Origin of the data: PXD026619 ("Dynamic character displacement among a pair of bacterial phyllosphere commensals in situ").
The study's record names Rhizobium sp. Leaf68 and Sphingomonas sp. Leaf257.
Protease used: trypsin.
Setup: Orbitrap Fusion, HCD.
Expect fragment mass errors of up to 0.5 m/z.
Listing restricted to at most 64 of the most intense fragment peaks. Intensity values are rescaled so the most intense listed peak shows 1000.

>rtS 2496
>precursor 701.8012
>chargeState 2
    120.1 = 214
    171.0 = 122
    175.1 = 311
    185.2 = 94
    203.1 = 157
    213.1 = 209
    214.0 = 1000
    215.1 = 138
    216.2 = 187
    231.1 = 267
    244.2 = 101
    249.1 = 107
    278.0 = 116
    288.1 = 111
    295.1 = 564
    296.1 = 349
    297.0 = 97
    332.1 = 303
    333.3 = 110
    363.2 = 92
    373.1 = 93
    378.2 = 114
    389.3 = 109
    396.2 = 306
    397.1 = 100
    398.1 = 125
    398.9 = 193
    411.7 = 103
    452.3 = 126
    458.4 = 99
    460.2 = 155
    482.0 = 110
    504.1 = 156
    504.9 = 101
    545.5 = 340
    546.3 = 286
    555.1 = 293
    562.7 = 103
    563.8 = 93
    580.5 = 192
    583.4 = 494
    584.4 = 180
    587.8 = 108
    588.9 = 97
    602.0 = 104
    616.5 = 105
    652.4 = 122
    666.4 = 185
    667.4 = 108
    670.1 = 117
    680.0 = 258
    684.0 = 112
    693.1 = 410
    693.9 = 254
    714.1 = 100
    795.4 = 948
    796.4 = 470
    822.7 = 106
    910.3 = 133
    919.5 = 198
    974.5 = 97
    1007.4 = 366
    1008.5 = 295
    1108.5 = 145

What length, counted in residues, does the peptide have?
Length: 12 residues.

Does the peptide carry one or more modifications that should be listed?
Yes. To be listed: oxidation on M2.

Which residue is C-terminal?
Arginine (R).

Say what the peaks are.
y1 at 175.1 | y3 at 363.2 | y5 at 583.4 | y7 at 795.4 | y8 at 910.3 | y9 at 1007.4 | y10 at 1108.5 | b2 at 295.1 | b3 at 396.2 | y2-18 at 244.2 | b3-18 at 378.2 | p-18^2+ at 693.1 | b3 isotope at 397.1 | y5 isotope at 584.4 | y7 isotope at 796.4 | y9 isotope at 1008.5

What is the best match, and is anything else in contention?
1) FM[Oxidation]TPDPDGYTSR (99%)